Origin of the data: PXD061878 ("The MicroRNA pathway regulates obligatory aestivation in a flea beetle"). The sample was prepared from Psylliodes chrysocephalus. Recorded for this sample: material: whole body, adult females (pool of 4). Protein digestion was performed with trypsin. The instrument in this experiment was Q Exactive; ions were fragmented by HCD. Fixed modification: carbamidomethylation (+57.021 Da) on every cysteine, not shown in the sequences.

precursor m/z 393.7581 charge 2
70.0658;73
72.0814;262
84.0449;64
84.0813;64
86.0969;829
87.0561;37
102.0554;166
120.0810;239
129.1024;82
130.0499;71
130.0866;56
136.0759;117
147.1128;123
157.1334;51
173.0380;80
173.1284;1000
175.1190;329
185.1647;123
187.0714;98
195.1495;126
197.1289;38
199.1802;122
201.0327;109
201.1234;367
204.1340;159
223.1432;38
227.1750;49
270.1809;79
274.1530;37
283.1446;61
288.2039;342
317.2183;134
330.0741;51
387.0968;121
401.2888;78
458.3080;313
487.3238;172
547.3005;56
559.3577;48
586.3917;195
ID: SLVGILGK [toss-up]; SIVGLIGK [long shot]
I/L variants: identical fragment masses.
Annotation, assuming the first:
70.0658;73 <n/a>
72.0814;262 <imm. V>
84.0449;64 <n/a>
84.0813;64 <imm. K-NH3>
86.0969;829 <imm. L/I>
87.0561;37 <n/a>
102.0554;166 <n/a>
120.0810;239 <n/a>
129.1024;82 <y1-H2O>
130.0499;71 <n/a>
130.0866;56 <y1-NH3>
136.0759;117 <n/a>
147.1128;123 <y1>
157.1334;51 <n/a>
173.0380;80 <n/a>
173.1284;1000 <a2>
175.1190;329 <n/a>
185.1647;123 <n/a>
187.0714;98 <n/a>
195.1495;126 <n/a>
197.1289;38 <n/a>
199.1802;122 <int IL-CO>
201.0327;109 <n/a>
201.1234;367 <b2>
204.1340;159 <y2>
223.1432;38 <n/a>
227.1750;49 <int IL>
270.1809;79 <int LVG>
274.1530;37 <n/a>
283.1446;61 <n/a>
288.2039;342 <n/a>
317.2183;134 <y3>
330.0741;51 <n/a>
387.0968;121 <n/a>
401.2888;78 <n/a>
458.3080;313 <n/a>
487.3238;172 <y5>
547.3005;56 <n/a>
559.3577;48 <n/a>
586.3917;195 <y6>